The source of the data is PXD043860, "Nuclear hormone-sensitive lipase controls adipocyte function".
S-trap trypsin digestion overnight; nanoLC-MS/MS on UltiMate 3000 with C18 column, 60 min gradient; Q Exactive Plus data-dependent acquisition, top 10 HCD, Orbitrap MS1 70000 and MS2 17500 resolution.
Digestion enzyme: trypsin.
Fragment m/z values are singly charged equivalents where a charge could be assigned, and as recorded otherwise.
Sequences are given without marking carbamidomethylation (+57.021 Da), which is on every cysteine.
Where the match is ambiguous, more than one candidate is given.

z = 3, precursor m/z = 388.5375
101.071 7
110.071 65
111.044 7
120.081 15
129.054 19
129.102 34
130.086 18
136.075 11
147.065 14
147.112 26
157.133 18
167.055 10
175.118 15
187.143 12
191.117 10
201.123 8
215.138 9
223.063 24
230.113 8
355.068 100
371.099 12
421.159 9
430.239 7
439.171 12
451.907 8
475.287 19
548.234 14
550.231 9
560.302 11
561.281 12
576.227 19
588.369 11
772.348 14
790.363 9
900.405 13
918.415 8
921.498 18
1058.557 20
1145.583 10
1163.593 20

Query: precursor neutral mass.
1162.591 Da = 3 × (m/z − 1.00728).

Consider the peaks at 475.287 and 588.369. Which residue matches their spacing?
The gap comes to 113.082. The residue that fits is leucine or isoleucine (L/I), residue mass 113.084.

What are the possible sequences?
HWDHLTQVK
How sure: 0.99

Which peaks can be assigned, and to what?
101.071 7 immonium Q
110.071 65 immonium H
111.044 7 none
120.081 15 none
129.054 19 none
129.102 34 y1-H2O
130.086 18 y1-NH3
136.075 11 none
147.065 14 none
147.112 26 y1
157.133 18 none
167.055 10 none
175.118 15 none
187.143 12 none
191.117 10 none
201.123 8 none
215.138 9 none
223.063 24 none
230.113 8 none
355.068 100 none
371.099 12 none
421.159 9 b3-H2O
430.239 7 none
439.171 12 b3
451.907 8 none
475.287 19 y4
548.234 14 a4
550.231 9 none
560.302 11 none
561.281 12 none
576.227 19 b4
588.369 11 y5
772.348 14 b6-H2O
790.363 9 b6
900.405 13 b7-H2O
918.415 8 b7
921.498 18 none
1058.557 20 none
1145.583 10 none
1163.593 20 precursor

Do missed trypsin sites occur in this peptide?
Zero missed sites.